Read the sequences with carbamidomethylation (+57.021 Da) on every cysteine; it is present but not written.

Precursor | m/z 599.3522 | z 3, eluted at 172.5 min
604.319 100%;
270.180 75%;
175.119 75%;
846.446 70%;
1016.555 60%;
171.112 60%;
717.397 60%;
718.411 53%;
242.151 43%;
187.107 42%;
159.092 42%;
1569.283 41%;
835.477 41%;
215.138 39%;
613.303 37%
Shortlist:
* LGVIGAGVIGLELGSVWR	highly likely, 90%
Modified residues: none | Molecular formula: C83H138N22O22 | Calculated monoisotopic mass: 1795.0356 Da | Error: -0.5 ppm | Backbone bonds with an ion: 7 of 17 | Organism: Cupriavidus metallidurans | Order not shown by the fragments: L1-G2, I4-I9, G10-L11, G14-W17
Fragment assignments: 159.092 [immonium W] | 171.112 [b2+] | 175.119 [y1+] | 187.107 [int SV] | 242.151 [int IGA] | 270.180 [b3+] | 604.319 [y5+] | 717.397 [y6+] | 846.446 [y7+] | 1016.555 [y9+]

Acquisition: The sample under study is from Cupriavidus metallidurans CH34. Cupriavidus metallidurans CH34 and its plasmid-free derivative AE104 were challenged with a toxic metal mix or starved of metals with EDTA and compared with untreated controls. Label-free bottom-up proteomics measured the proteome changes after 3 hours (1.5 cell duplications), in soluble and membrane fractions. Experimental condition: medium: Tris-buffered mineral salt medium with sodium gluconate. Protease for the digest: trypsin. These are HCD spectra acquired on Orbitrap Exploris 480.